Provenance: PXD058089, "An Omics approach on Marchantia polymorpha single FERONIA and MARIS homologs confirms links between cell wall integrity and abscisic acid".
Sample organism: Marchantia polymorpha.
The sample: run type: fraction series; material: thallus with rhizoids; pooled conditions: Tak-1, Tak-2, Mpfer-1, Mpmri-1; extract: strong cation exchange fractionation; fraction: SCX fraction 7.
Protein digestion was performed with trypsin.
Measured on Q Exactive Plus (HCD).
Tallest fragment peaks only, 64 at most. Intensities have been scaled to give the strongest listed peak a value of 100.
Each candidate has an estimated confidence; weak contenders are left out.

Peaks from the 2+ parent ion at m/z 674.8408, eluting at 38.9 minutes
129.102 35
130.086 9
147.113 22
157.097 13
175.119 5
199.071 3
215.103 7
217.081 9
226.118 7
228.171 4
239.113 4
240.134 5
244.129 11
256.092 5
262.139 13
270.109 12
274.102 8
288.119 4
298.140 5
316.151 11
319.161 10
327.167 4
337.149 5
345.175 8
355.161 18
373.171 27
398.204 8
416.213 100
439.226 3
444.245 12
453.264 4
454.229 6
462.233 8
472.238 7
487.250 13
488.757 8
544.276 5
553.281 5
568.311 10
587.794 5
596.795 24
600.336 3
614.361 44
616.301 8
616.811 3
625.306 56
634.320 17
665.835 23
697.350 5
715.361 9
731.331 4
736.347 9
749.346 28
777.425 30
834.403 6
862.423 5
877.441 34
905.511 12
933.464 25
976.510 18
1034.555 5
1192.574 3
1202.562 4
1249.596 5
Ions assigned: 416.213 = y4; 625.306 = y12 2+; 129.102 = a2; 877.441 = y8; 749.346 = y7; 373.171 = b4; 933.464 = b9; 596.795 = y11 2+; 665.835 = parent-H2O 2+; 147.113 = y1; 355.161 = b4-H2O; 976.510 = y9; 634.320 = y6; 157.097 = b2; 487.250 = y5; 262.139 = y2; 444.245 = a5; 270.109 = int PGD; 244.129 = b3; 319.161 = y3; 715.361 = b7; 130.086 = y1-NH3; 217.081 = int SE; 274.102 = int GSE; 398.204 = y4-H2O; 462.233 = int KDFA; 345.175 = a4; 488.757 = y9 2+; 472.238 = b5; 226.118 = b3-H2O; 454.229 = b5-H2O; 1249.596 = y12; 544.276 = b11 2+; 256.092 = int GSE-H2O; 553.281 = y10 2+; 862.423 = b8; 697.350 = b7-H2O; 587.794 = y11-H2O 2+; 228.171 = int VK; 1202.562 = b12; 731.331 = y7-H2O; 1192.574 = y11; 439.226 = y8 2+; 600.336 = b6; 199.071 = int SE-H2O
ID: VGSEVKDFAPGDK
Probability correct: 0.99
Next best: -
Modifications: none | Chemical formula: C59H93N15O21 | Calculated monoisotopic mass: 1347.6670 Da | Precursor error: +0.0 ppm | Intensity explained: 78% | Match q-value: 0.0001 | Observed mass: 1347.667 Da
Probably co-isolated: VDTEKYPAIASR (2+), giving 175.119 = y1; 215.103 = b2; 316.151 = b3; 614.361 = y6; 736.347 = b6; 777.425 = y7; 1034.555 = y9